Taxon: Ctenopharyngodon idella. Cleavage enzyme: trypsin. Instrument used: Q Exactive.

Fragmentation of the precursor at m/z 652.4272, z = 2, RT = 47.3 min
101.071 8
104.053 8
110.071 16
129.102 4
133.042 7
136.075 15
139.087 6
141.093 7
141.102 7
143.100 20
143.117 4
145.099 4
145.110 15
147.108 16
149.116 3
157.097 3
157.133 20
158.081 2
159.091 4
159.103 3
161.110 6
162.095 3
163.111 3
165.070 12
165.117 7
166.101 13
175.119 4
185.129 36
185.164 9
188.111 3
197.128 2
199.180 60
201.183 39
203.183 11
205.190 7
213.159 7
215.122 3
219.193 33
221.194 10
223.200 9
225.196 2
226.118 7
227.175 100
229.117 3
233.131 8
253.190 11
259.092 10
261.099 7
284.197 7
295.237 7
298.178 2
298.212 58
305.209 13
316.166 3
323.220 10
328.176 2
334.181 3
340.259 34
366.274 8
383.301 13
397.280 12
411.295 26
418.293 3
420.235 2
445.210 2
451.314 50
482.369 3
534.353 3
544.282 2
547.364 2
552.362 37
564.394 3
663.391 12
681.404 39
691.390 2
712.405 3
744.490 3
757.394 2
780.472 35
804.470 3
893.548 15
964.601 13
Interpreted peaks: [(451.314, "y1"), (552.362, "y2"), (681.404, "y3"), (780.472, "y4"), (893.548, "y5"), (964.601, "y6"), (227.175, "b2"), (340.259, "b3"), (411.295, "b4"), (534.353, "y2-H2O"), (663.391, "y3-H2O"), (199.180, "a2"), (383.301, "a4"), (157.133, "internal-LA-CO"), (185.129, "internal-LA"), (185.164, "internal-LV-CO"), (213.159, "internal-LV"), (229.117, "internal-VE"), (284.197, "internal-ALV"), (298.212, "internal-LLA"), (397.280, "internal-LALV"), (305.209, "intact tag")]
Hits:
#1 LLLALVETK(+304.21)	0.99
Modified residues: an iTRAQ 8-plex tag on K9
Mass error: -2.4 ppm
Explained intensity: 58%
Backbone bonds with an ion: 7 of 8
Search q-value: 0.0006
Source protein: Annexin (A0A9E8JZ64)
Position in protein: 168-176